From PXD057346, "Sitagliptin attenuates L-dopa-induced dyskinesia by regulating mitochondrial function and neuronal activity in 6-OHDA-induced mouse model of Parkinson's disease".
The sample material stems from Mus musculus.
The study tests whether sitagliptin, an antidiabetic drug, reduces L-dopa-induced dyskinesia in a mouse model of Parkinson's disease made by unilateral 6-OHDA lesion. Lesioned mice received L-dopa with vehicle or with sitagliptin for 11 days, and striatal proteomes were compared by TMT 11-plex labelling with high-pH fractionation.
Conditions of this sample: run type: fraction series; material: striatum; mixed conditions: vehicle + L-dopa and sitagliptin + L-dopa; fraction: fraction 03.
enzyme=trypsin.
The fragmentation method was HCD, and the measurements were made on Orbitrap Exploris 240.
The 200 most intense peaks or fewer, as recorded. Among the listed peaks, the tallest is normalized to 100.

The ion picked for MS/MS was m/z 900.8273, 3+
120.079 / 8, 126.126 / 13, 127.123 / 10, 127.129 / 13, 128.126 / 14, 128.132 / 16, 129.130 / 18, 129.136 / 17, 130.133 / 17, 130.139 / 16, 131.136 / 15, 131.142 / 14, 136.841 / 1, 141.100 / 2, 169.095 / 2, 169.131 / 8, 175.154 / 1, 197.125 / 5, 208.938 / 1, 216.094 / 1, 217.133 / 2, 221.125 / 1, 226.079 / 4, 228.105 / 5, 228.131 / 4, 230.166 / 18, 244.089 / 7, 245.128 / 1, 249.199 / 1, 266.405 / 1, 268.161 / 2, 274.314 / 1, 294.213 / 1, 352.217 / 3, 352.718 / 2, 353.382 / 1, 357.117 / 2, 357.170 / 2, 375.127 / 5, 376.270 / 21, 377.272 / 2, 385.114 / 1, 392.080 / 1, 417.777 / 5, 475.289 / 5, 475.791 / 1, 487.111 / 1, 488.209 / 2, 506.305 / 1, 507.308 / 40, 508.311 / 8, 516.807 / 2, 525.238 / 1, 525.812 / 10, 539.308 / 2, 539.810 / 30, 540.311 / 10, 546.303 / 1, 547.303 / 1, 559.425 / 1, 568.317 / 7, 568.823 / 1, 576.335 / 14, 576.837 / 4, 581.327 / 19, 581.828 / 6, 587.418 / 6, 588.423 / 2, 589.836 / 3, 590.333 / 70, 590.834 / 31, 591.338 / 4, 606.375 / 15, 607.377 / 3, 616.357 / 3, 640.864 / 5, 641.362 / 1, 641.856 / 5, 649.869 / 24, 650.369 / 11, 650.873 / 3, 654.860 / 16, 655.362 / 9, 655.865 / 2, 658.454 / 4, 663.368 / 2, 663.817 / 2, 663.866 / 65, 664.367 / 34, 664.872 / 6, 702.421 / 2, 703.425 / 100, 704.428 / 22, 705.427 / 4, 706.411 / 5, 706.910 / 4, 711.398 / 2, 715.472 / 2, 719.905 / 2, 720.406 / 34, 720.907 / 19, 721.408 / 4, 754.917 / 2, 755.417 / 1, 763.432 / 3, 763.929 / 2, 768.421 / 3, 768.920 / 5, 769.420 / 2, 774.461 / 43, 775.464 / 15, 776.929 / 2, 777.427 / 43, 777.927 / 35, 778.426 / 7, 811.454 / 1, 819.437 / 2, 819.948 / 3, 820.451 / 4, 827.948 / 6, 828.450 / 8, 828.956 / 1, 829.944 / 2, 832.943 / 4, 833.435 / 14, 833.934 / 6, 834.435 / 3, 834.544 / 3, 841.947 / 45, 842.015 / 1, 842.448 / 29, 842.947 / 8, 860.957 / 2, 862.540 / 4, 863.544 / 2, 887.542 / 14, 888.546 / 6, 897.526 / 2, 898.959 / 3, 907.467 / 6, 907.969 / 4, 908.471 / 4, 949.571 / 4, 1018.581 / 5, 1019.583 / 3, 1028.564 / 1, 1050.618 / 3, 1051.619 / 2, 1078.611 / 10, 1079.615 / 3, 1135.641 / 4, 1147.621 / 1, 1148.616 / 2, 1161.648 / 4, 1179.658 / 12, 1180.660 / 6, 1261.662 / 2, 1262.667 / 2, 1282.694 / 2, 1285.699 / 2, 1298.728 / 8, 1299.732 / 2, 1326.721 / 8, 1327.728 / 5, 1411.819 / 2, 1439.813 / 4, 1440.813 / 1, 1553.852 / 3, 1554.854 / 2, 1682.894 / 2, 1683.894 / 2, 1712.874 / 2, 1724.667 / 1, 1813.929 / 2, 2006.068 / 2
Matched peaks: 703.425: y4, 590.333: b7²⁺, 663.866: b8²⁺, 841.947: b11²⁺, 774.461: y5, 777.427: b10²⁺, 507.308: y2, 777.927: b10²⁺ 13C, 720.406: b9²⁺, 664.367: b8²⁺ 13C, 590.834: b7²⁺ 13C, 539.810: b6²⁺, 842.448: b11²⁺ 13C, 704.428: y4 13C, 376.270: y1, 581.327: b7-H2O²⁺, 720.907: b9²⁺ 13C, 129.130: reporter, 230.166: cleaved tag, 129.136: reporter, 130.133: reporter, 130.139: reporter, 654.860: b8-H2O²⁺, 128.132: reporter, 606.375: y3, 131.136: reporter, 775.464: y5 13C, 131.142: reporter, 833.435: b11-NH3²⁺, 887.542: y6, 128.126: reporter, 126.126: reporter, 127.129: reporter, 1179.658: b7, 127.123: reporter, 1078.611: b6, 540.311: b6²⁺ 13C, 655.362: b8-H2O²⁺ 13C, 1326.721: b8, 120.079: imm F, 508.311: y2 13C, 169.131: internal PV-CO, 1298.728: a8, 842.947: b11²⁺ 13C2, 244.089: internal NE, 778.426: b10²⁺ 13C2, 664.872: b8²⁺ 13C2, 888.546: y6 13C, 581.828: b7-H2O²⁺ 13C, 833.934: b11-NH3²⁺ 13C, 1180.660: b7 13C, 907.467: b12²⁺, 587.418: b1, 475.289: b5²⁺, 197.125: internal PV, 375.127: internal NEM, 768.920: b10-NH3²⁺, 1018.581: y7, 1327.728: b8 13C, 949.571: b5, 591.338: b7²⁺ 13C2, 1439.813: b9, 862.540: b4, 228.131: internal LN, 907.969: b12²⁺ 13C, 226.079: internal NE-H2O, 705.427: y4 13C2, 832.943: b11-H2O²⁺, 1161.648: b7-H2O, 658.454: b2, 721.408: b9²⁺ 13C2, 908.471: b12²⁺ 13C2, 352.217: y4²⁺, 1050.618: a6, 1079.615: b6 13C, 898.959: b12-NH3²⁺, 834.435: b11-NH3²⁺ 13C2, 607.377: y3 13C, 834.544: a4, 1553.852: b10, 768.421: b10-H2O²⁺, 1019.583: y7 13C, 1813.929: b12, 357.170: internal LNE, 1051.619: a6 13C, 1299.732: a8 13C, 169.095: internal AP, 715.472: b3, 1683.894: b11 13C, 1682.894: b11, 1411.819: a9, 377.272: y1 13C, 141.100: internal AP-CO, 1554.854: b10 13C, 1261.662: y9, 655.865: b8-H2O²⁺ 13C2, 488.209: internal LNEM, 357.117: internal NEM-H2O, 268.161: internal APV, 1262.667: y9 13C, 769.420: b10-NH3²⁺ 13C, 217.133: internal MI-CO, 863.544: b4 13C, 588.423: b1 13C, 352.718: y4²⁺ 13C, 1148.616: y8 13C, 711.398: b9-H2O²⁺, 559.425: a1, 216.094: internal NE-CO, 1440.813: b9 13C, 1147.621: y8, 294.213: b1²⁺, 475.791: b5²⁺ 13C, 245.128: internal MI
Possible peptides: {"[+229.1629]-K[+229.1629]AGFSETFLNEMIAPVMK[+229.1629]": 0.99}
Elemental formula: C115[13C]12H205N24[15N]3O32S2
Theoretical neutral mass: 2699.4999 Da
Precursor error: -14.7 ppm
Share of listed intensity explained: 86%
Backbone bonds with an ion: 17 of 17
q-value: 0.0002
From protein: Prenylcysteine oxidase 1 (Pcyox1, Q9CQF9)
Organism: Mus musculus
Neutral mass: 2699.460 Da